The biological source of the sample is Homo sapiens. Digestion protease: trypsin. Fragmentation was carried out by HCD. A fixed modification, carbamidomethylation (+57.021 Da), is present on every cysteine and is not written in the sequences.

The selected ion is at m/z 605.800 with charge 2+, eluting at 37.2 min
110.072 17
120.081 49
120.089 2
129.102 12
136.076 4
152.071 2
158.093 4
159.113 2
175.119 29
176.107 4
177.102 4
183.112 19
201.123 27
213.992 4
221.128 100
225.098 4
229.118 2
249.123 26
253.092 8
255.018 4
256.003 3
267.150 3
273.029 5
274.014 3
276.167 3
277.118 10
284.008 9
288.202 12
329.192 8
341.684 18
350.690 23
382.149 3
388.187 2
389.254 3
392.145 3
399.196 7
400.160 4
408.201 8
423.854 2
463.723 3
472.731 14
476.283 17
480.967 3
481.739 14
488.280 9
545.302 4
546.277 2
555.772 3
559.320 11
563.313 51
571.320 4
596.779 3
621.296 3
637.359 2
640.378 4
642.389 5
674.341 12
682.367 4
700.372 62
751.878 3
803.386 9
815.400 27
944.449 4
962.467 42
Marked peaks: 175.12 [y1 +R], 276.17 [y2 +T], 389.25 [y3 +L], 476.28 [y4 +S], 563.31 [y5 +S], 700.37 [y6 +H], 350.69 [y6²⁺], 815.40 [y7 +D], 408.20 [y7²⁺], 962.47 [y8 +F], 481.74 [y8²⁺], 249.12 [b2 +TF], 158.09 [y1-NH3], 545.30 [y5-H2O], 682.37 [y6-H2O], 341.68 [y6-H2O²⁺], 399.20 [y7-H2O²⁺], 944.45 [y8-H2O], 472.73 [y8-H2O²⁺], 221.13 [a2], 183.11 [internal SL-H2O], 201.12 [internal SL], 225.10 [internal HS], 253.09 [internal DH], 400.16 [internal FDH], 110.07 [immonium H], 120.08 [immonium F]
Peptide call: TFFDHSSLTR (very likely)
Chemical formula: C54H79N15O17; Intensity explained: 77%; Taxon: Homo sapiens; Observed mass: 1209.585 Da; Residues the ladder does not order: T1-F2